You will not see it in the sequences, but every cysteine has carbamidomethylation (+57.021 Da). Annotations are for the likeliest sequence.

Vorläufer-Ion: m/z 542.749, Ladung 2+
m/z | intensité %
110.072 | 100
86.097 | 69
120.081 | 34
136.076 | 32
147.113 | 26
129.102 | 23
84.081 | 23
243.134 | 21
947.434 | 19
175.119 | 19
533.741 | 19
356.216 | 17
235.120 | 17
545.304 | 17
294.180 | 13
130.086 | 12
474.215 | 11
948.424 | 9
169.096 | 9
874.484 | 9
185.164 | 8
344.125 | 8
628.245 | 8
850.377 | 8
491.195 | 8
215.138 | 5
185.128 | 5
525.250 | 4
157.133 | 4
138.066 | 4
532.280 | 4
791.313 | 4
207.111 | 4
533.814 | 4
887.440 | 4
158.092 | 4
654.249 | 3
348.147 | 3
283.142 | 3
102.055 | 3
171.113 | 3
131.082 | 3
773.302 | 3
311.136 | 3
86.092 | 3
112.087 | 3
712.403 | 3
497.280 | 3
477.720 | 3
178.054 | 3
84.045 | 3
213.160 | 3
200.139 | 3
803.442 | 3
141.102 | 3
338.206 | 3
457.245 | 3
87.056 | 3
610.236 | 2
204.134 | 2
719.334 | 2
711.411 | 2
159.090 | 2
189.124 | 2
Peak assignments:
147.113	y(1) +K
294.180	y(2) +F
457.245	y(3) +Y
719.334	y(5) +DF
850.377	y(6) +M
947.434	y(7) +P
474.215	y(7) 2+
235.120	b(2) +HP
628.245	b(5) +MDF
791.313	b(6) +Y
129.102	y(1)-H2O
130.086	y(1)-NH3
348.147	b(3)-H2O
610.236	b(5)-H2O
773.302	b(6)-H2O
533.741	parent-H2O 2+
283.142	internal FY-CO
311.136	internal FY
344.125	internal PMD
491.195	internal PMDF
84.081	imm(K-NH3)
110.072	imm(H)
120.081	imm(F)
136.076	imm(Y)
What it could be:
1) HPMDFYFK [high, 99%]
Mods: none | Theoretical neutral mass: 1083.4848 Da | Bonds covered: 6 of 7 | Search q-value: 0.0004 | Neutral mass: 1083.483 Da

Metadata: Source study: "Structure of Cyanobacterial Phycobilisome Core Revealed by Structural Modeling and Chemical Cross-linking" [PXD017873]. The specimen is from Synechocystis sp. PCC 6803 substr. GT-S. The sample: treatment: BS3 chemical cross-linking. The digest was prepared with trypsin. Acquisition instrument: Q Exactive HF.